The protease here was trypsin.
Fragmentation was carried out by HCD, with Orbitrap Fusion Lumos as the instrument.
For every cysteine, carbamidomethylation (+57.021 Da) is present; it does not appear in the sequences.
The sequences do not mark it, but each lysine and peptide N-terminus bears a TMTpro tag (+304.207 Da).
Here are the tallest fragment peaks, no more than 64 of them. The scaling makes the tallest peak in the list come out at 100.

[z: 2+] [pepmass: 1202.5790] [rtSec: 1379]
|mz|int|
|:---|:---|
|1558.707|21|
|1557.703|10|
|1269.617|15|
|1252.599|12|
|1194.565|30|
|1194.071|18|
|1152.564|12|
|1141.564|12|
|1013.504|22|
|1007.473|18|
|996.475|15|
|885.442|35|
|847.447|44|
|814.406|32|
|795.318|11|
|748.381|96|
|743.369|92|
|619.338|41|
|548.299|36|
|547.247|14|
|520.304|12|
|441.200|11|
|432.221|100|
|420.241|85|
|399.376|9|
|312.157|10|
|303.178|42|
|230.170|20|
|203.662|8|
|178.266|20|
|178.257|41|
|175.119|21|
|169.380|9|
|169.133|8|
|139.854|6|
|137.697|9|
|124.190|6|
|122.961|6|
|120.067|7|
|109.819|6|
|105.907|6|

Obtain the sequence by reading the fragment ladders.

The precursor appears at m/z 1202.5790 with charge 2+; its neutral mass is 2403.143 Da.

y ladder as read from the C-terminus, with water plus a proton (19.018) as the base:
y1 175.119: +156.101 = R
y? 303.178: +128.059 = perhaps Q, or A + G (order unknown)
y? 432.221: +129.043 = E
y? 547.247: +115.026 = D
y? 743.369: +196.122 = perhaps P + V (order unknown)
y? 814.406: +71.037 = A
y? 885.442: +71.036 = A
y? 1013.504: +128.062 = Q
y? 1141.564: +128.060 = Q
y? 1269.617: +128.053 = Q
y? 1557.703: +288.086 = perhaps C(+57.02) + Q (order unknown)
From the end of the y ladder to the whole peptide (MH+): 846.45 = a gap of unknown composition

b ladder (N-terminus first), start = proton (1.007):
b1 420.241: +419.234 = D with the terminal +304.21
b2 548.299: +128.058 = Q
b3 619.338: +71.039 = A
b4 748.381: +129.043 = E
b5 847.447: +99.066 = V
b6 1007.473: +160.026 = C(+57.02)

Between the cleavages of b 1007.473 and y 1269.617, by the precursor mass: 128.07 = Q

So far the sequence reads DQAEVCQQQQAA<gap 196.122>DE<gap 128.059>R, with masses in place of the unread parts.

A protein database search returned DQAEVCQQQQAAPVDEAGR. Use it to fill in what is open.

PV weighs 196.121, for the gap of 196.122.
AG weighs 128.059, for the gap of 128.059.
Its calculated mass is 2403.141 Da, and the precursor gives 2403.143.

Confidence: 99%
Peak labels: 432.22: y_4 | 748.38: b_4 | 743.37: y_7 | 420.24: b_1 | 847.45: b_5 | 303.18: y_3 | 619.34: b_3 | 548.30: b_2 | 885.44: y_9 | 814.41: y_8 | 1194.57: precursor-NH3++ iso1 | 1013.50: y_10 | 175.12: y_1 | 1194.07: precursor-NH3++ | 1007.47: b_6 | 996.48: y_10-NH3 | 1269.62: y_12 | 547.25: y_5 | 1252.60: y_12-NH3 | 1141.56: y_11 | 520.30: a_2 | 441.20: PVDE internal | 1557.70: y_14 | 312.16: PVD internal